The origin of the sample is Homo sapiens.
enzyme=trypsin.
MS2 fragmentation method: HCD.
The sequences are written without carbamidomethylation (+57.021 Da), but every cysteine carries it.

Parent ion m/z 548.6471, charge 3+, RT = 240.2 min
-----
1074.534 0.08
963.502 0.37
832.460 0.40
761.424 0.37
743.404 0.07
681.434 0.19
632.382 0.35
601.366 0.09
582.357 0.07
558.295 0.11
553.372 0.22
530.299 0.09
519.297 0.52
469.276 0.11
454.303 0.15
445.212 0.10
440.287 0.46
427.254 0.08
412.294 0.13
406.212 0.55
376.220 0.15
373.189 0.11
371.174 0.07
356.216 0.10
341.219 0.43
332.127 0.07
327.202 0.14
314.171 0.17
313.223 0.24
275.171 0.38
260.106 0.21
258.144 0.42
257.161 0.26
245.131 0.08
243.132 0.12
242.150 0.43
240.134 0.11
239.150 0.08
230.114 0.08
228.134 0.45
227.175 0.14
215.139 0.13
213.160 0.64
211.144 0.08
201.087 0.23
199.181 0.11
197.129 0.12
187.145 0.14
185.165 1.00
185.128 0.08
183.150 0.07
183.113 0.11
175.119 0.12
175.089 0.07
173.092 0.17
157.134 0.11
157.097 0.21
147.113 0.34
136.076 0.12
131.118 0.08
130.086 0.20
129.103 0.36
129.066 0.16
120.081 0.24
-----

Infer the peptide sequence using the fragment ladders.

Neutral precursor mass: 1642.919 Da, from m/z 548.6471 at charge 3+.

y series (read from the C-terminus; start 19.018, water plus a proton):
y1 147.113: +128.095 = K
y2 275.171: +128.058 = Q
y3 406.212: +131.041 = M
y4 519.297: +113.085 = L/I
y5 632.382: +113.085 = L/I
y6 761.424: +129.042 = E
y7 832.460: +71.036 = A
y8 963.502: +131.042 = M
What is left from the last y ion to MH+: 680.42 = a gap of unknown composition

The b ladder begins at 1.007 (a proton) and is read from the N-terminus:
b2 213.160: +212.153 = tentatively L/I + V, order unknown
b 440.287: +227.127 = tentatively A + R, or L/I + N, or Q + V, order unknown
b 553.372: +113.085 = L/I
b 681.434: +128.062 = Q

These singly charged ions give only part of the sequence: <gap 212.153><gap 227.127>LQMAELLMQK. I and L are not distinguished.

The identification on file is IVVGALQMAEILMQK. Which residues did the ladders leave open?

Gap 212.153 -> IV (212.152)
Gap 227.127 -> VGA (227.127)
Peptide mass: 1642.915 Da (calculated).

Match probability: 99%
Interpreted peaks:
129.066: internal-GA
129.103: y1-H2O
130.086: y1-NH3
147.113: y1
157.097: internal-VG
157.134: internal-AL-CO
173.092: internal-AE-CO
185.128: internal-AL
185.165: a2
199.181: internal-IL-CO
201.087: internal-AE
213.160: b2
215.139: internal-EI-CO
227.175: internal-IL
228.134: internal-VGA
242.150: internal-LQ
243.132: internal-EI
245.131: internal-LM
257.161: y2-H2O
258.144: y2-NH3
260.106: internal-QM
275.171: y2
314.171: internal-AEI
327.202: internal-VVGA
332.127: internal-MAE
341.219: internal-VGAL
356.216: internal-EIL
373.189: internal-LQM
406.212: y3
412.294: a5
427.254: internal-AEIL
440.287: b5
445.212: internal-MAEI
519.297: y4
553.372: b6
632.382: y5
681.434: b7
761.424: y6
832.460: y7
963.502: y8
1074.534: y9-NH3